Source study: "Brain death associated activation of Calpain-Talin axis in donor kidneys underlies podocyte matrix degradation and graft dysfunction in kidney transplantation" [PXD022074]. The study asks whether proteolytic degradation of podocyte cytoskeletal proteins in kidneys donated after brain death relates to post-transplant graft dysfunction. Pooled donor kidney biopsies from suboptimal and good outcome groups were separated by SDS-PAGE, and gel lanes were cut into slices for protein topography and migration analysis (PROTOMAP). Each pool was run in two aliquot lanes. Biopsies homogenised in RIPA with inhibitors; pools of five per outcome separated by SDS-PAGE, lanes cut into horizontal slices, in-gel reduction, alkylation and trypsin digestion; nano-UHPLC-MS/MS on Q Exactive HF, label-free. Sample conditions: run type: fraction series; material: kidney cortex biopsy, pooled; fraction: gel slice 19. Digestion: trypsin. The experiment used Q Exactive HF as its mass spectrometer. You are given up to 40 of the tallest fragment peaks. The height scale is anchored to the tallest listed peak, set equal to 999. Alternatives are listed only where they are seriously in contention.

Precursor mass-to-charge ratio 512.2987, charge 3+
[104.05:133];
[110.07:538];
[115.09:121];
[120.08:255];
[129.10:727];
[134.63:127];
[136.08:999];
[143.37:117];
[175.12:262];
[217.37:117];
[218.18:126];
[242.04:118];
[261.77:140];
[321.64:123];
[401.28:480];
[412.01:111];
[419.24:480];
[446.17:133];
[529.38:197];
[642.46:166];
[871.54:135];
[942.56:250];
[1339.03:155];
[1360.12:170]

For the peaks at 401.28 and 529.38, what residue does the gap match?
The spacing comes out at 128.10. That corresponds to lysine (K), residue mass 128.09.

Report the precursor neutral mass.
M = (m/z − 1.00728) × 3 = 1533.874 Da.

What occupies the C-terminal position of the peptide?
It is arginine (R).

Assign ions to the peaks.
{"175.12": "y1 +R", "401.28": "y3 +LL", "529.38": "y4 +K", "642.46": "y5 +L", "871.54": "y7 +ND", "942.56": "y8 +A", "104.05": "imm M", "136.08": "imm Y"}

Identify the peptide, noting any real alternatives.
  KGLYMANDLKLLR 99%

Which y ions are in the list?
y1, y3, y4, y5, y7 and y8.

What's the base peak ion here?
Identity of m/z 136.08: imm Y - the immonium ion of tyrosine.

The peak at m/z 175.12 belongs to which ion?
mz=175.12; ion=y1; description=the last residue (R), charge 1+

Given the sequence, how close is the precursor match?
The m/z should be 512.2973 in theory, so the error is +2.7 ppm.